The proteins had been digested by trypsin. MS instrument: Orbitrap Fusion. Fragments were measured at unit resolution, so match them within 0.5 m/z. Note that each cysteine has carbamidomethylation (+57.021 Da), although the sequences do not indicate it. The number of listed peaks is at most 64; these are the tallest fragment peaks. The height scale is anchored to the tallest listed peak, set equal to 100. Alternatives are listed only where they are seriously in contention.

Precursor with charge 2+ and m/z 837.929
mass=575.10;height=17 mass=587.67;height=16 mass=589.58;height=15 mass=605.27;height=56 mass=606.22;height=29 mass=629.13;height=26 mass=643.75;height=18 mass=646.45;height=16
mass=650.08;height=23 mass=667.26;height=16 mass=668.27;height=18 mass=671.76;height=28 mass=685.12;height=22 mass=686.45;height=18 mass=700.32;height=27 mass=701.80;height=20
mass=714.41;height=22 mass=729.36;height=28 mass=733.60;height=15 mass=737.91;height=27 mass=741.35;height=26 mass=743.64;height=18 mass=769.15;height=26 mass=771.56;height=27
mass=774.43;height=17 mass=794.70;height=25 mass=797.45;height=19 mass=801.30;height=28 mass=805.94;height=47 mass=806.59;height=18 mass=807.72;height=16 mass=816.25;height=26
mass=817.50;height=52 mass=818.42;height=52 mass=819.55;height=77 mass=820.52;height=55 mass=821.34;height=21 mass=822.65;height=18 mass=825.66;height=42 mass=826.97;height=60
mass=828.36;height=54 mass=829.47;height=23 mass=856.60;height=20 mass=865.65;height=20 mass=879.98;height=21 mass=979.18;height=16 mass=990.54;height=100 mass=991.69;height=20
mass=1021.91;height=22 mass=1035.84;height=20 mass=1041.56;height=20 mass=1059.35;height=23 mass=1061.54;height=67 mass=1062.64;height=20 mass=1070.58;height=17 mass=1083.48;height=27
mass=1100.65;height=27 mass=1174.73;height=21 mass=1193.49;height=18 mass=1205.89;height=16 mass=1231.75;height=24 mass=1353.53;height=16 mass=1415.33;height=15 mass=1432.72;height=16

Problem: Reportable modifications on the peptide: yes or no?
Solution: Yes. To be listed: oxidation on M15.

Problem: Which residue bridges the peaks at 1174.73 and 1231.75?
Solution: The step is 57.02; glycine (G) has residue mass 57.02 and matches it.

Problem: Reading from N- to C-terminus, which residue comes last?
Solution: R = arginine.

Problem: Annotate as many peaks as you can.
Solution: {"y5": 605.27, "y7": 818.42, "y9": 990.54, "y10": 1061.54, "y11": 1174.73, "y12": 1231.75, "y14 2+": 737.91, "b11": 1070.58, "b14": 1353.53, "y6-H2O": 686.45, "b7-H2O": 667.26, "b7-NH3": 668.27, "y5 iso1": 606.22, "y9 iso1": 991.69, "y10 iso1": 1062.64}

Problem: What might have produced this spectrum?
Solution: SLDQGLAGDNVGLLM[+15.9949]R - firm, 99%

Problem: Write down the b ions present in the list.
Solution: b11 and b14.

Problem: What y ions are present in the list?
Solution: y5, y7, y9, y10, y11, y12 and y14.

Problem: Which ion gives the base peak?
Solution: m/z 990.54: y9, the last 9 residues (GDNVGLLMR), charge 1+.